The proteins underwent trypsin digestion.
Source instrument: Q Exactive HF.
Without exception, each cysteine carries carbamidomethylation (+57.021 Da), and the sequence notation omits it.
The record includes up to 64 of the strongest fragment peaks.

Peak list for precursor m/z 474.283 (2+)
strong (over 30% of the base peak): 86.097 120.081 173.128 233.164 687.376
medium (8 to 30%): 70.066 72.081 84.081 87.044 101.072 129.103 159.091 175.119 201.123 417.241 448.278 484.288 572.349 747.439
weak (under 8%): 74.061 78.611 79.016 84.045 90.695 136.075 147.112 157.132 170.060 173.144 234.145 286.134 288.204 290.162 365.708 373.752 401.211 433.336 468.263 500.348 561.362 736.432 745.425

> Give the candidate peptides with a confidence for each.
TVWITLSK, high, 99%

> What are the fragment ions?
immonium V = 72.081 | a1+ = 74.061 | immonium K-NH3 = 84.081 | immonium L/I = 86.097 | y1-H2O+ = 129.103 | y1+ = 147.112 | immonium W = 159.091 | a2+ = 173.128 | b2+ = 201.123 | y2+ = 234.145 | y6-NH3++ = 365.708 | y4+ = 448.278 | y5+ = 561.362 | y6+ = 747.439

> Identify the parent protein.
Transcriptional regulator (MarR family) protein (BATR1942_16740, A0ABM5M2I0), residues 91 to 98.